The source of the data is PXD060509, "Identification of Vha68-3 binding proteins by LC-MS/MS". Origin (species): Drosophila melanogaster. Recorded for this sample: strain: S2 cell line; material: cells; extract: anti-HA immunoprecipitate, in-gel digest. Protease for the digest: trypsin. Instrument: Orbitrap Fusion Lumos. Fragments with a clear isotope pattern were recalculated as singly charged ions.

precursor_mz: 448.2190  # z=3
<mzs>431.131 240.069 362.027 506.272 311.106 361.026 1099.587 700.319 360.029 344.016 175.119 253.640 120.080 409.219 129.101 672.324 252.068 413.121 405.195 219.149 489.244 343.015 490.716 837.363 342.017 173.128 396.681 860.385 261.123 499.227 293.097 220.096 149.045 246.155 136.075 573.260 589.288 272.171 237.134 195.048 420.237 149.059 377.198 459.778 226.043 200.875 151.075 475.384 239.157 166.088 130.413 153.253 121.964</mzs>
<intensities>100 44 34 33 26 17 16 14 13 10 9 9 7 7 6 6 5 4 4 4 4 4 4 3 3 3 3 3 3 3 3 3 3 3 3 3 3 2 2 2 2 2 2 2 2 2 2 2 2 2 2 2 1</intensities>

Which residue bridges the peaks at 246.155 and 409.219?
Measured gap 163.064 versus residue mass 163.063: a match to tyrosine (Y).

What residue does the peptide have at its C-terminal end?
It is arginine (R).

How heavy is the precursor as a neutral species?
Using (m/z − 1.00728) × 3, the mass is 1341.635 Da.

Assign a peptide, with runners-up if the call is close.
DRWNQHPYAR
Chance of being right: 99%
Runners-up: none in contention

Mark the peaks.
[(175.119, "y1 +R"), (246.155, "y2 +A"), (409.219, "y3 +Y"), (506.272, "y4 +P"), (253.640, "y4^2+"), (700.319, "b5"), (489.244, "y4-NH3"), (672.324, "a5"), (136.075, "imm Y")]

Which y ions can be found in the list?
y1, y2, y3 and y4.

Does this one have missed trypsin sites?
It contains 1, located after R2.

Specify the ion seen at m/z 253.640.
The ion at m/z 253.640 is y4^2+, corresponding to the last 4 residues (PYAR), charge 2+.